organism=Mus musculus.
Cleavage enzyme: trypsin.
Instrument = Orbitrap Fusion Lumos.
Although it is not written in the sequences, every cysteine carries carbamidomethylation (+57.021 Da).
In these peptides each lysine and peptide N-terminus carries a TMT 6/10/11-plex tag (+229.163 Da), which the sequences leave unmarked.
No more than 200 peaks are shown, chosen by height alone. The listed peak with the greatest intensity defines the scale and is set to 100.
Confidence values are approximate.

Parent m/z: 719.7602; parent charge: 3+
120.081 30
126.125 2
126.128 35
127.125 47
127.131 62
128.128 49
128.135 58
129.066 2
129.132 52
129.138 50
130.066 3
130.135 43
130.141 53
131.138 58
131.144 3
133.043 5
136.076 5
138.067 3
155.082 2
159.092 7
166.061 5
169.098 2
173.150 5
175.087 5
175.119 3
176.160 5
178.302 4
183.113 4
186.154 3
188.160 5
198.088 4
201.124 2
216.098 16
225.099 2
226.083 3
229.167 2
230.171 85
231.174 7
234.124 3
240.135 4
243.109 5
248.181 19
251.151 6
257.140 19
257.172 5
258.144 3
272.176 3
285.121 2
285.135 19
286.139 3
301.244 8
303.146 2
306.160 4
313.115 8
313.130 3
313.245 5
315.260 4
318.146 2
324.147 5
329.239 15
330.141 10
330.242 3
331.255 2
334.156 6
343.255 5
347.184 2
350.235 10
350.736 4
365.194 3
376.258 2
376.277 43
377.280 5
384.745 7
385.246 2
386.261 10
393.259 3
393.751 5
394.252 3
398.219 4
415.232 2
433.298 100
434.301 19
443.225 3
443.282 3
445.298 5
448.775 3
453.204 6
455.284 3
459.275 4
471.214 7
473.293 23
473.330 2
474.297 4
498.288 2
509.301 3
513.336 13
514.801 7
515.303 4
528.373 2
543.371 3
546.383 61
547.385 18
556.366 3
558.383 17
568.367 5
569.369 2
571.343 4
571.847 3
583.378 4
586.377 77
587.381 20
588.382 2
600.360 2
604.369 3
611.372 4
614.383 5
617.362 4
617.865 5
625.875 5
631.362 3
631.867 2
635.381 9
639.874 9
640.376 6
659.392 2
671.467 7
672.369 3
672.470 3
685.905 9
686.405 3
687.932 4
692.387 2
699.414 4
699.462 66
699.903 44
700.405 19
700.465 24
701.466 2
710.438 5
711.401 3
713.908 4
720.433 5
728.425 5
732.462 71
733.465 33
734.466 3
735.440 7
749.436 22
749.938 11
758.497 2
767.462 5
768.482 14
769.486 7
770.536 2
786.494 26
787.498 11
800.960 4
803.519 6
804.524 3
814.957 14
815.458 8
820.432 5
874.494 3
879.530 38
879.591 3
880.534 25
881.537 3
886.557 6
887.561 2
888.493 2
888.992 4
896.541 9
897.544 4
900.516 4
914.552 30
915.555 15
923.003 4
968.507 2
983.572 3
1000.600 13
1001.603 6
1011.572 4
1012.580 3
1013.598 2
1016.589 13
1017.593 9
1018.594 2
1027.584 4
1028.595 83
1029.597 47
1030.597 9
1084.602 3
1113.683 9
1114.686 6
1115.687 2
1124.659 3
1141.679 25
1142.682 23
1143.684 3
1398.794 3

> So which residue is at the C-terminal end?
Lysine [K].

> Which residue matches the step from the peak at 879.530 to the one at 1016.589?
The gap amounts to 137.059; the matching residue is histidine (H) at residue mass 137.059.

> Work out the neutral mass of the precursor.
It is 2156.259 Da, since (m/z − 1.00728) × 3 gives that value.

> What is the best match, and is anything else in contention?
VGSLLSQNIHFWIGK, confident

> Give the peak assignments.
376.277 y1
433.298 y2
546.383 y3
732.462 y4
879.530 y5
1016.589 y6
329.239 b1
386.261 b2
473.293 b3
586.377 b4
699.462 b5
786.494 b6
914.552 b7
1028.595 b8
1141.679 b9
639.874 b10++
528.373 y3-H2O
455.284 b3-H2O
568.367 b4-H2O
768.482 b6-H2O
896.541 b7-H2O
1011.572 b8-NH3
1124.659 b9-NH3
631.362 b10-NH3++
301.244 a1
445.298 a3
558.383 a4
671.467 a5
758.497 a6
886.557 a7
1000.600 a8
1113.683 a9
183.113 SL-H2O internal
198.088 SQ-H2O internal
201.124 SL internal
216.098 SQ internal
240.135 GSL-H2O internal
243.109 QN internal
251.151 IH internal
257.140 HF-CO internal
258.144 GSL internal
285.135 HF internal
306.160 FW-CO internal
330.141 SQN internal
334.156 FW internal
365.194 NIH internal
398.219 IHF internal
443.225 LSQN internal
471.214 HFW internal
120.081 imm(F)
159.092 imm(W)
230.171 whole tag
126.125 tag reporter
126.128 tag reporter
127.125 tag reporter
127.131 tag reporter
128.128 tag reporter
128.135 tag reporter
129.132 tag reporter
129.138 tag reporter
130.135 tag reporter
130.141 tag reporter
131.138 tag reporter
131.144 tag reporter
231.174 whole tag iso1
286.139 HF internal iso1
330.242 b1 iso1
377.280 y1 iso1
434.301 y2 iso1
474.297 b3 iso1
547.385 y3 iso1
569.369 b4-H2O iso1
587.381 b4 iso1
588.382 b4 iso2
631.867 b10-NH3++ iso1
640.376 b10++ iso1
672.470 a5 iso1
700.465 b5 iso1
701.466 b5 iso2
733.465 y4 iso1
734.466 y4 iso2
769.486 b6-H2O iso1
787.498 b6 iso1
880.534 y5 iso1
881.537 y5 iso2
887.561 a7 iso1
897.544 b7-H2O iso1
915.555 b7 iso1
1001.603 a8 iso1
1012.580 b8-NH3 iso1
1017.593 y6 iso1
1018.594 y6 iso2
1029.597 b8 iso1
1030.597 b8 iso2
1114.686 a9 iso1
1115.687 a9 iso2
1142.682 b9 iso1
1143.684 b9 iso2

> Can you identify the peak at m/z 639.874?
m/z 639.874 is assigned as b10++, that is, the first 10 residues (VGSLLSQNIH), charge 2+.

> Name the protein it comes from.
Advillin (Avil, O88398), residues 51 to 65.

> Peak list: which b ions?
b1, b2, b3, b4, b5, b6, b7, b8, b9 and b10.

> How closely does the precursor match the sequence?
Theoretical m/z 719.7577; mass error +3.5 ppm.